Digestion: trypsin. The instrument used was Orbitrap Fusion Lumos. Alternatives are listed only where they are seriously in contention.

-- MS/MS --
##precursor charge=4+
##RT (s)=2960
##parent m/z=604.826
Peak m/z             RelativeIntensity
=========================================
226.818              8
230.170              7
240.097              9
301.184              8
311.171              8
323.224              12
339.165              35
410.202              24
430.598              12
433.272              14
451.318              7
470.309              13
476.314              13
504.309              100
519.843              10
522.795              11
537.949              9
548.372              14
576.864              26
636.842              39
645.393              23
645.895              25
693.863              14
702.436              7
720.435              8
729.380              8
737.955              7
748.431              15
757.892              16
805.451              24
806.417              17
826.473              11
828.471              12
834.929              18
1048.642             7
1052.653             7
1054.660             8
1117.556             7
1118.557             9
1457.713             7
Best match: (+304.21)-AGAPFGPGANPMHGRDQK(+304.21) (prob. 99%)
Mods: a TMTpro tag on the N-terminus and a TMTpro tag on K18
Elemental formula: C93[13C]14H168N28[15N]4O29S
Calculated mass: 2415.2727 Da
Fragment annotation: b2+ 433.272; y1+ 451.318; a3+ 476.314; b3+ 504.309; y6++ 522.795; y12+++ 537.949; y8++ 636.842; y9++ 693.863; a5+ 720.435; y10++ 729.380; b5+ 748.431; y11++ 757.892; b6+ 805.451; y12++ 806.417; y13++ 834.929